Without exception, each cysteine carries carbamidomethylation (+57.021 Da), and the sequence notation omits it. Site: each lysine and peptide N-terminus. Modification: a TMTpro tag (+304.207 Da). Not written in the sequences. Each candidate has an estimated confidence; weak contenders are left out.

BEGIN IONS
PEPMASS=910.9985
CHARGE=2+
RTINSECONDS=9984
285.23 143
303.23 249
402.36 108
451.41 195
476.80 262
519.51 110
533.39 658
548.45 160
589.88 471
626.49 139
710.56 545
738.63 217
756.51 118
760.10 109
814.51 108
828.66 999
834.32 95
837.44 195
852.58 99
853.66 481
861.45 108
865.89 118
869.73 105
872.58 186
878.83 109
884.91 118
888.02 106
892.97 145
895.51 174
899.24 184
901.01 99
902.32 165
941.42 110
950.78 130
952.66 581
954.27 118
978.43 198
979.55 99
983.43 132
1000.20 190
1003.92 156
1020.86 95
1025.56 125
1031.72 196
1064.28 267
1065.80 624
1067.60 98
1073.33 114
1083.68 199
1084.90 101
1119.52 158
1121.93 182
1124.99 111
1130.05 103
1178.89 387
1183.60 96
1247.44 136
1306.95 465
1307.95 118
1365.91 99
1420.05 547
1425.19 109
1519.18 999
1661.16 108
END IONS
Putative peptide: GFNDDVLLQIVHF, probability 99%
Chemical formula: C79[13C]7H130N18[15N]2O23; Intensity explained: 46%; Backbone bonds with an ion: 9 of 12; From protein: Large ribosomal subunit protein mL65 (MRPS30, Q9NP92); Residues: 412-424; Measured neutral mass: 1819.982 Da; Order not fixed by the main ion series: G1-D4
Peak assignments:
y3: 402.36
y5-NH3: 626.49
a4: 710.56
b4: 738.63
b12++: 828.66
b5: 853.66
y7: 869.73
precursor-H2O++: 902.32
y8-H2O: 950.78
b6: 952.66
b7: 1065.80
b8: 1178.89
b9: 1306.95
b9 iso1: 1307.95
b10: 1420.05
b11: 1519.18

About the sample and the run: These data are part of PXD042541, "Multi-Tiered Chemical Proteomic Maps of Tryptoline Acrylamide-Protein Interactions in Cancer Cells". organism=Homo sapiens. The sample: strain: Ramos; material: cells. Cleaved with trypsin. Fragmentation was done with CID. The fragment scans are low resolution (about ±0.5 m/z).